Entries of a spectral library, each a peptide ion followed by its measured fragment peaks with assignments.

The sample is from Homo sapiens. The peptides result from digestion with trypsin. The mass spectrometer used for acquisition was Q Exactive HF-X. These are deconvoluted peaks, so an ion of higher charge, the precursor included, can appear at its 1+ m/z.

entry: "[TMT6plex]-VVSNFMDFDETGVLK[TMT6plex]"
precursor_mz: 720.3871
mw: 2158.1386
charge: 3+
mass: [101.071, 102.055, 103.054, 104.053, 110.071, 116.071, 120.081, 133.043, 136.076, 141.066, 157.133, 159.076, 159.092, 167.081, 169.134, 175.119, 175.156, 176.160, 185.056, 185.092, 185.165, 188.160, 195.077, 199.071, 213.087, 216.098, 217.082, 217.097, 227.067, 230.170, 235.108, 240.098, 244.093, 245.077, 247.075, 248.181, 258.145, 263.103, 274.121, 301.243, 304.130, 310.103, 313.244, 315.260, 328.114, 329.239, 330.271, 343.253, 366.218, 376.276, 378.129, 385.136, 386.260, 392.249, 394.143, 425.262, 426.761, 428.307, 433.297, 456.338, 485.329, 489.360, 497.327, 499.299, 509.171, 515.339, 556.367, 584.397, 588.429, 596.360, 601.389, 611.373, 618.349, 629.382, 645.450, 670.409, 673.373, 717.418, 730.382, 746.498, 748.456, 759.416, 768.400, 772.441, 776.451, 783.492, 827.482, 830.465, 852.513, 871.509, 875.540, 907.492, 990.568, 1005.492, 1022.518, 1141.594, 1169.587, 1283.580, 1284.609, 1439.832]
ab: [39, 52, 20, 226, 261, 19, 853, 41, 125, 16, 17, 37, 183, 18, 18, 93, 18, 24, 31, 37, 18, 28, 29, 20, 68, 20, 49, 38, 19, 546, 157, 17, 18, 115, 95, 78, 25, 179, 21, 88, 22, 19, 18, 26, 47, 229, 18, 39, 33, 828, 72, 26, 22, 27, 55, 28, 29, 242, 68, 35, 37, 999, 19, 129, 18, 137, 28, 17, 180, 19, 57, 51, 54, 728, 427, 126, 26, 33, 22, 193, 133, 17, 18, 16, 670, 44, 43, 21, 28, 20, 58, 172, 40, 21, 600, 23, 78, 21, 100, 18]
ion: [null, "imm(E)", null, "imm(M)", null, null, "imm(F)", null, null, "TG-H2O internal", null, "TG internal", null, null, null, null, null, null, null, null, null, null, null, null, null, null, "DE-CO internal", null, "DE-H2O internal", "whole tag", "DF-CO internal", null, null, "DE internal", "MD internal", null, "TGV internal", "DF internal", null, "a1", null, null, null, null, null, "b1", null, null, null, "y1", "DFD internal", null, null, null, "FMD internal", null, null, "b2", null, null, null, "y2", "b3-H2O", null, "MDFD internal", "b3", null, null, "y3", null, "a4", "b4-H2O", null, "b4", "y4", null, null, null, null, "y5", "a5", null, null, null, "b5", null, null, null, null, null, "y6", "b6", "y7", "b7-NH3", "b7", "a8", "b8", null, "b9", null]
Assignment confidence: confident, 99%